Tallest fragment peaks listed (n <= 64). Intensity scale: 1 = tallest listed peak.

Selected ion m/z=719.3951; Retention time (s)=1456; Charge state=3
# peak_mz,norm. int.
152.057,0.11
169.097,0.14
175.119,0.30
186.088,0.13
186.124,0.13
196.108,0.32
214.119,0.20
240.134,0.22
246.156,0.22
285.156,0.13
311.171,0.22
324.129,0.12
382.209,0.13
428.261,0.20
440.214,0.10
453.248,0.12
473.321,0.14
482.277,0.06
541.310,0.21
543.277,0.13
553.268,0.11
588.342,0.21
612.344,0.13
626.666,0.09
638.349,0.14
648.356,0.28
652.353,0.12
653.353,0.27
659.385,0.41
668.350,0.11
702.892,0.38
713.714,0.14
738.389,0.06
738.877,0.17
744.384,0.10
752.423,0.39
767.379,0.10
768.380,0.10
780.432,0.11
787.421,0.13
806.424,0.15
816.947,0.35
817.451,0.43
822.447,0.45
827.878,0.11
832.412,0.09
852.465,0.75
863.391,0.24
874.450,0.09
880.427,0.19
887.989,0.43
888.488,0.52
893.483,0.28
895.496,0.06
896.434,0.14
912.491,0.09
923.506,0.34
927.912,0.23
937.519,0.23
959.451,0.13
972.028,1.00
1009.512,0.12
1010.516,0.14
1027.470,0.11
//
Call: (fo)-GKPAAAEVVASPFVPNRYVR - 65%; else GK(fo)PAAAEVVASPFVPNRYVR - 20%
Positional isomers that this scan does not fully resolve.
Protein match: aminomethyltransferase (gcvT, A0A0H3CD57); Location: 354-373; Measured neutral mass: 2155.163 Da
Marked peaks (top candidate):
972.028	y18++
852.465	y15++
888.488	y16++ iso1
887.989	y16++
817.451	y14++ iso1
752.423	y13++
702.892	y12++
816.947	y14++
923.506	y17++
196.108	b2-H2O
175.119	y1
648.356	y18+++
653.353	y11++
240.134	PAA internal
311.171	b3
214.119	b2
713.714	prec-NH3+++
169.097	PA internal
186.124	a2
382.209	b4
787.421	y6-NH3
453.248	b5
668.350	b14-NH3++
440.214	PAAAE internal

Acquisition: The sample comes from Caulobacter vibrioides NA1000. The study examines three hipBA toxin-antitoxin modules in Caulobacter crescentus and their role in antibiotic persistence and phosphorylation of aminoacyl-tRNA synthetases. These runs are an initial phosphoproteome of unstressed wild-type NA1000 in exponential growth, analysed as strong cation exchange fractions enriched for phosphopeptides. Recorded for this sample: strain: NA1000; material: cells; genotype: wild type; time: exponential phase; medium: PYE; extract: SCX fraction, IMAC phosphopeptide enrichment. The protein sample was treated with trypsin for digestion. Instrument: Q Exactive (fragmentation by HCD).